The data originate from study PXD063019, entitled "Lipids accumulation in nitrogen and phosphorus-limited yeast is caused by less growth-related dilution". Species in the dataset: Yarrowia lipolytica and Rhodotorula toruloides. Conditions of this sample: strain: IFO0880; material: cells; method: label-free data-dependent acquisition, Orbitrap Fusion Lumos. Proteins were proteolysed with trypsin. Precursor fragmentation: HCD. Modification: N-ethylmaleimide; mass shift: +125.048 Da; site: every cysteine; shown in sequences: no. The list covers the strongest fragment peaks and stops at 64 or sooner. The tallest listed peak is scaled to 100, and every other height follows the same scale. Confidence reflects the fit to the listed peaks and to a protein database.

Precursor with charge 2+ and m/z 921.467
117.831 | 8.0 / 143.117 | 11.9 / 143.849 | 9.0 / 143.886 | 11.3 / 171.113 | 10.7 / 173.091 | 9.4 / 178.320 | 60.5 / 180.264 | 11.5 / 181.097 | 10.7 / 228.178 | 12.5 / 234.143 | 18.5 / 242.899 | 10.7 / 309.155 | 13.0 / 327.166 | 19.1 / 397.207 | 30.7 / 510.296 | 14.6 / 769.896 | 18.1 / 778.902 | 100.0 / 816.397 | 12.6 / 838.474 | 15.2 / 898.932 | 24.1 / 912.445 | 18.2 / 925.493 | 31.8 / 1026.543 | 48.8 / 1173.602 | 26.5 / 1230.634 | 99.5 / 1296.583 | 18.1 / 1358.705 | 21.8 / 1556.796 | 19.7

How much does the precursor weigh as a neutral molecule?
The expression (m/z − 1.00728) × 2 evaluates to 1840.919 Da.

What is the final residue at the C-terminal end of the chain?
Residue: lysine (K).

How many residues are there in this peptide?
Its length is 17 residues.

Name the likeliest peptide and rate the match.
1) GLDPTQGFTSSLQLYSK, 99%

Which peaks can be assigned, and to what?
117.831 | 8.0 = n/a / 143.117 | 11.9 = a2 / 143.849 | 9.0 = n/a / 143.886 | 11.3 = n/a / 171.113 | 10.7 = b2 / 173.091 | 9.4 = n/a / 178.320 | 60.5 = n/a / 180.264 | 11.5 = n/a / 181.097 | 10.7 = n/a / 228.178 | 12.5 = n/a / 234.143 | 18.5 = y2 / 242.899 | 10.7 = n/a / 309.155 | 13.0 = int(PTQ-H2O) / 327.166 | 19.1 = int(PTQ) / 397.207 | 30.7 = y3 / 510.296 | 14.6 = y4 / 769.896 | 18.1 = y14-H2O²⁺ / 778.902 | 100.0 = y14²⁺ / 816.397 | 12.6 = b8 / 838.474 | 15.2 = y7 / 898.932 | 24.1 = n/a / 912.445 | 18.2 = precursor-H2O²⁺ / 925.493 | 31.8 = y8 / 1026.543 | 48.8 = y9 / 1173.602 | 26.5 = y10 / 1230.634 | 99.5 = y11 / 1296.583 | 18.1 = n/a / 1358.705 | 21.8 = y12 / 1556.796 | 19.7 = y14

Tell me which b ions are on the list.
b2 and b8.

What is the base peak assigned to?
The signal at m/z 778.902 corresponds to y14²⁺, namely the last 14 residues (PTQGFTSSLQLYSK), charge 2+.

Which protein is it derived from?
RHTO0S11e06920g1_1 (RHTO0S_11e06920g, A0A061BDK9, Rhodotorula toruloides), residues 367 to 383 (not unique: other genes encoding it, 2).